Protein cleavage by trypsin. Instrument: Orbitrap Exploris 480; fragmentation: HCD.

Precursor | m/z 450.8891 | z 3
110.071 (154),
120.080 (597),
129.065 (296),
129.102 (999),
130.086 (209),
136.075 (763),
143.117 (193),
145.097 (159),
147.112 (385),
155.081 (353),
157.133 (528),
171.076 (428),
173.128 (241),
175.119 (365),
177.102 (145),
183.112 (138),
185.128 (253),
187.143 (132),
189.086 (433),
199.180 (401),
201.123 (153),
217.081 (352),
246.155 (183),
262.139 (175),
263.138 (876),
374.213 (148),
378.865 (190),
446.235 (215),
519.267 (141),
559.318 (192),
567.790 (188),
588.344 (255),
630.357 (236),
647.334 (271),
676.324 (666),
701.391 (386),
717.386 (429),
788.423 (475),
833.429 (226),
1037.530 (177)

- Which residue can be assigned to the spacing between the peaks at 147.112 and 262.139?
  They sit 115.027 apart, and that matches aspartate (D) (residue mass 115.027).

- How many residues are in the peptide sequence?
  Its length is 13 residues.

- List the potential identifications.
  TDPGFSVGKAEDK (prob. 99%)

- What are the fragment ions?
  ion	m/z
y1-H2O	129.102
immonium F	120.080
a2	189.086
y1	147.112
b2	217.081
y6	647.334
y8	833.429
y1-NH3	130.086
y11+++	378.865
y11++	567.790
y10	1037.530
y2	262.139
y10++	519.267